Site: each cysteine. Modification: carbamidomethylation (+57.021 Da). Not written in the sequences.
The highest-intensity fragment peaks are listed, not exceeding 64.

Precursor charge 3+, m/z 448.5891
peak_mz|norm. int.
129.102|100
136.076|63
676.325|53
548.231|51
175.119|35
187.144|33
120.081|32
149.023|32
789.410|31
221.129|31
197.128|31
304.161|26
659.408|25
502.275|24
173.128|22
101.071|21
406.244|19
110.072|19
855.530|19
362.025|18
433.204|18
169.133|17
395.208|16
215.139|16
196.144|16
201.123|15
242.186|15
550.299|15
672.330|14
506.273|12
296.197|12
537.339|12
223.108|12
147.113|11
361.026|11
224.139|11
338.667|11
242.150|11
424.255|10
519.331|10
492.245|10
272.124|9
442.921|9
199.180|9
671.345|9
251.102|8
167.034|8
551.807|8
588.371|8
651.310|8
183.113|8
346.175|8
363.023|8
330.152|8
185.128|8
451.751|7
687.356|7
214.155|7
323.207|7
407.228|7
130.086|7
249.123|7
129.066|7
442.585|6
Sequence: QLVTLLKDEER
Conf.: secure
Other candidates: none found
Modified residues: none
Theoretical neutral mass: 1342.7456 Da
Precursor mass error: -0.1 ppm
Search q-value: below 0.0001
Protein: Epsin 1a (epn1a, A0A8P4KFS4)
Protein's organism: Dicentrarchus labrax
Neutral mass: 1342.745 Da
Ion assignments:
101.071	a1
175.119	y1
214.155	a2
224.139	b2-H2O
242.150	b2
304.161	y2
323.207	b3-H2O
330.152	y5-NH3(2+)
338.667	y5(2+)
395.208	y6(2+)
424.255	b4-H2O
433.204	y3
442.585	parent-H2O(3+)
442.921	parent-H2O(3+) isotope
451.751	y7(2+)
502.275	y8(2+)
537.339	b5-H2O
548.231	y4
551.807	y9(2+)
676.325	y5
789.410	y6

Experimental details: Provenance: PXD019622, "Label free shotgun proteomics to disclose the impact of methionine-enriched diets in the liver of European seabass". The material is from Dicentrarchus labrax. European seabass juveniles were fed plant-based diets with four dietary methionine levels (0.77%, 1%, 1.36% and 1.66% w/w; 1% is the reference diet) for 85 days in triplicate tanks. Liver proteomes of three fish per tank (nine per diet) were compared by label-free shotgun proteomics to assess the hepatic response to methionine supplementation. Conditions of this sample: material: liver; time: 85 days of feeding. Digested with trypsin. Source instrument: Q Exactive.